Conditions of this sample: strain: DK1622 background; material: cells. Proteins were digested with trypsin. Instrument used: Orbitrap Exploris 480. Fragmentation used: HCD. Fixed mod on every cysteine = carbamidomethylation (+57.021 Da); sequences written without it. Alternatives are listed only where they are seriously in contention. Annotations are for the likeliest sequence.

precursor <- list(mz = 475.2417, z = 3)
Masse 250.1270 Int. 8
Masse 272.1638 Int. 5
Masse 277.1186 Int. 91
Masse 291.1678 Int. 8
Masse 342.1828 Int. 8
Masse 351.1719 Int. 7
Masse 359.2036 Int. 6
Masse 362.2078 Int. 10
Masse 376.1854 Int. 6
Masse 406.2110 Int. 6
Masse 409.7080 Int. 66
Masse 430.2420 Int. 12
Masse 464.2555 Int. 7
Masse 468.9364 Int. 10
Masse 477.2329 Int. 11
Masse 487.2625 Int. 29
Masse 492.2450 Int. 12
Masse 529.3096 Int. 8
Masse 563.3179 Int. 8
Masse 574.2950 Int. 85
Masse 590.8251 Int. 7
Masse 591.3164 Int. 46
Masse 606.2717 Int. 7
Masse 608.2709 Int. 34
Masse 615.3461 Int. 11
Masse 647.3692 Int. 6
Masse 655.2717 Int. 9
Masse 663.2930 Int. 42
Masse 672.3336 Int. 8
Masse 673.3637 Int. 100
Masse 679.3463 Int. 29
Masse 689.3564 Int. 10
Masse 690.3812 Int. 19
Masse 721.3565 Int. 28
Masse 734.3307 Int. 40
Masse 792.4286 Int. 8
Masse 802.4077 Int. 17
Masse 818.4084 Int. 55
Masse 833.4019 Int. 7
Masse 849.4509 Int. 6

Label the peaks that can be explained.
291.1678 y3; 362.2078 y4; 477.2329 y5; 492.2450 b4; 563.3179 a5; 574.2950 b5-NH3; 591.3164 b5; 606.2717 y6; 663.2930 y7; 673.3637 b6-NH3; 690.3812 b6; 734.3307 y8; 833.4019 y9

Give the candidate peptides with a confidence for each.
1) KTDFVVAGEDAGSK, high, 99%
Further peaks fit a co-eluting peptide: MPISDMQK (2+), giving 342.1828 b3; 406.2110 y3; 608.2709 y5; 721.3565 y6; 818.4084 y7